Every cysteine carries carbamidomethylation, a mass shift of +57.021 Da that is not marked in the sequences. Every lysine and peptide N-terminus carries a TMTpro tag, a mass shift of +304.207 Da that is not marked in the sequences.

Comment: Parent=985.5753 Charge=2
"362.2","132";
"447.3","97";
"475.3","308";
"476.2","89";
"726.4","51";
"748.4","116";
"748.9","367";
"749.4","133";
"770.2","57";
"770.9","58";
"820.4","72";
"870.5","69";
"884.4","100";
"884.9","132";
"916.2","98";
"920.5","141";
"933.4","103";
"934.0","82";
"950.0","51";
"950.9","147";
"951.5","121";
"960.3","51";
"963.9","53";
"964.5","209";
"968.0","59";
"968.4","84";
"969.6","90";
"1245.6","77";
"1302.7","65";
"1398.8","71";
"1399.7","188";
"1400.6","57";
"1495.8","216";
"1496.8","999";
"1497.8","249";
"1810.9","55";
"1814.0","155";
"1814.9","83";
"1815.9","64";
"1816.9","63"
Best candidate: GLPPGPAIGFLQETLR - 90%
Chemical formula: C85[13C]7H149N21[15N]2O24 | Monoisotopic mass: 1969.1321 Da | Precursor mass error: +2.0 ppm | Share of listed intensity explained: 25% | Measured neutral mass: 1969.136 Da | Stretches of unproven order: P4-G5, P6-R16
Peak assignments: b1 at 362.2, a2 at 447.3, b2 at 475.3, b2 13C at 476.2, b5 at 726.4, y14++ at 748.9, y13 at 1398.8, y14 at 1495.8

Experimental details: Sample organism: Streptomyces formicae. Sample details: material: whole-cell biomass; medium: SFM agar; time: 5 days growth. Protease: trypsin. How were the spectra acquired? On Orbitrap Eclipse, using CID. Expect fragment mass errors of up to 0.5 m/z.